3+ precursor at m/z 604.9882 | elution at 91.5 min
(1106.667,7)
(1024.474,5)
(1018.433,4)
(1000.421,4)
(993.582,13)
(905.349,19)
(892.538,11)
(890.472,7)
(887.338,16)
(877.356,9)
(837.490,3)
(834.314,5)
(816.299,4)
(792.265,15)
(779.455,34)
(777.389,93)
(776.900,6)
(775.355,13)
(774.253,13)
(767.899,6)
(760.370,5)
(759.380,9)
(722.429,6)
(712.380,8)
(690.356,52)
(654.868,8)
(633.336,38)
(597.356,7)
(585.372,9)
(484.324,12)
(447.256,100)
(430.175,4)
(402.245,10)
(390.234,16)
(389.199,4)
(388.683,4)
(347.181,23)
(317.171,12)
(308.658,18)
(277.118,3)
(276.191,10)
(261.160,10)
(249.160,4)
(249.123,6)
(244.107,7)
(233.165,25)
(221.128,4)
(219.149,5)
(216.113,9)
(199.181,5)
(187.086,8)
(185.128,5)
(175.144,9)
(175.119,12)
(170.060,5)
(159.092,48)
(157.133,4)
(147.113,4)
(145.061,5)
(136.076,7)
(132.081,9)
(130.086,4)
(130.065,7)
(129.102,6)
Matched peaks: 175.119 y1; 484.324 y4; 585.372 y5; 722.429 y6; 779.455 y7; 390.234 y7++; 892.538 y8; 993.582 y9; 1106.667 y10; 597.356 y11++; 654.868 y12++; 712.380 y13++; 776.900 y14++; 261.160 b2; 767.899 y14-H2O++; 233.165 a2
Potential peptides:
1) IFEDN[Deamidated]SLTIGHTPLVR	0.99
Modified residues: deamidation on N5
Theoretical neutral mass: 1811.9418 Da
Precursor mass error: +0.6 ppm
Matched intensity: 22%

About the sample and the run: Protein cleavage by trypsin. Data were collected with HCD fragmentation on Q Exactive HF.